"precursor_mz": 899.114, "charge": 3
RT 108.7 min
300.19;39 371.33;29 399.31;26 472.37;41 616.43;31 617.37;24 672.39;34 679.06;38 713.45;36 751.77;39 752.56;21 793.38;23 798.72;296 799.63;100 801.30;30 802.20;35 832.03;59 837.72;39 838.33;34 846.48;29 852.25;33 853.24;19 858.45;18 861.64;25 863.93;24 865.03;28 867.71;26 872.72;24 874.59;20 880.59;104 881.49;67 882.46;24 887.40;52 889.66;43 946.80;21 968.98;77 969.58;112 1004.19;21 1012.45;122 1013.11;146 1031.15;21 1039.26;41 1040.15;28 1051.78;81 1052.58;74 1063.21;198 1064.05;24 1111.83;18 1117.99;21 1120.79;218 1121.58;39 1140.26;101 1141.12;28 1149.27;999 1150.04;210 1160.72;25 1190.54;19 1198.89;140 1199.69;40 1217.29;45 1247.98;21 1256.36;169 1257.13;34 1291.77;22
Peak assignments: nothing assigned
First choice: unassigned
Precursor neutral mass: 2694.320 Da

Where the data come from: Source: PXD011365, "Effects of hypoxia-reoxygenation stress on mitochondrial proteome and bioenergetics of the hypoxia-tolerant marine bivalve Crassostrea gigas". Sample from Magallana gigas. Conditions of this sample: material: gill mitochondria; extract: phosphoprotein-enriched mitochondrial proteins. Protein cleavage by trypsin. Fragmentation technique: CID. Fragments were measured at unit resolution, so match them within 0.5 m/z.